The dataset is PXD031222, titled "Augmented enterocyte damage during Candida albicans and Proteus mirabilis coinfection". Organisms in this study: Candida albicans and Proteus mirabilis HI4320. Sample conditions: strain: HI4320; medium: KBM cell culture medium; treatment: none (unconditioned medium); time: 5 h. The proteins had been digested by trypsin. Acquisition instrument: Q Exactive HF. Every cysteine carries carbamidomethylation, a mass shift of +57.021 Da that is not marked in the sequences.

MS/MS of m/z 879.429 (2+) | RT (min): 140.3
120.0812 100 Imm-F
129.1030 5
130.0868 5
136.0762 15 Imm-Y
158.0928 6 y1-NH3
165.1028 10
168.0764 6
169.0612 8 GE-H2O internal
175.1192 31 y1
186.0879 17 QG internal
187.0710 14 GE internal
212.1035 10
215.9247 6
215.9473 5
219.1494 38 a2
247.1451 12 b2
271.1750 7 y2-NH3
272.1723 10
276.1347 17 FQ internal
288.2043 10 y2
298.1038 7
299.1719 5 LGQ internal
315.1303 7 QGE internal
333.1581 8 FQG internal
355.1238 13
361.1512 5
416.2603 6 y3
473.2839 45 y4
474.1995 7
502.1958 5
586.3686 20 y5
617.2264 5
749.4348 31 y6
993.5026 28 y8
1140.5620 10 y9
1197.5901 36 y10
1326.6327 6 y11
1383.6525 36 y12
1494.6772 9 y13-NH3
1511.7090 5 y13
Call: VFQGEGFDEYLGQIR (99%)
Elemental formula: C80H116N20O25; Cleavages seen: 12 of 14; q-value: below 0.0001; Residues the ladder does not order: V1-F2, D8-E9